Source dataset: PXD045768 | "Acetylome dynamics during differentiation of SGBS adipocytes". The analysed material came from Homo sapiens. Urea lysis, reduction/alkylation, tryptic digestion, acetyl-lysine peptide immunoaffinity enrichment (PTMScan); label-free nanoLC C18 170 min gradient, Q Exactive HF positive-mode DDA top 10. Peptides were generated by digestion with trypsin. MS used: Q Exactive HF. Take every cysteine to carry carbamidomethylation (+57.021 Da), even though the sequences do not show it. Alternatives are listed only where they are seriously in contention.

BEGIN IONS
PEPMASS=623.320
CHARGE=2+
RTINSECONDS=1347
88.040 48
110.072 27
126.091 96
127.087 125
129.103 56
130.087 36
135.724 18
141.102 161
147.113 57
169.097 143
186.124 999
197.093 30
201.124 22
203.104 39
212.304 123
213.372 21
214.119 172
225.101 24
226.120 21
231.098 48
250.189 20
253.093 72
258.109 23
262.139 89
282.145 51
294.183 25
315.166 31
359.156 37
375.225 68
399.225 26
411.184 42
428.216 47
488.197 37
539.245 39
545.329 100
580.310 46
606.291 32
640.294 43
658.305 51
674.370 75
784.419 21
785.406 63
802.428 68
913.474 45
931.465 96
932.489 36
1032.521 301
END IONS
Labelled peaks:
y1 +K	147.113
y2 +D	262.139
y3 +I	375.225
y4 +K[Acetyl]	545.329
y5 +E	674.370
y6 +Q	802.428
y7 +E	931.465
y8 +T	1032.521
b2 +NV	214.119
b3 +T	315.166
y1-H2O	129.103
y1-NH3	130.087
y6-H2O	784.419
y6-NH3	785.406
b2-NH3	197.093
a2	186.124
int(VT)	201.124
int(TE-CO)	203.104
int(TE)	231.098
int(EQ)	258.109
int(TEQ)	359.156
int(K[Acetyl]ID)	399.225
int(QEK[Acetyl])	428.216
int(TEQE)	488.197
imm D	88.040
imm K(ac)-NH3	126.091
Leading candidate: NVTEQEK[Acetyl]IDK
Reliability: 0.99
Lower-ranked matches: nothing close
Modifications: acetylation on K7
Chemical formula: C52H88N14O21
Theoretical neutral mass: 1244.6248 Da
Matched intensity: 70%
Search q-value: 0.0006
Source protein: Alpha-enolase (ENO1, P06733)
Protein positions: 83-92
Observed mass: 1244.625 Da
Order taken from the database: N1-V2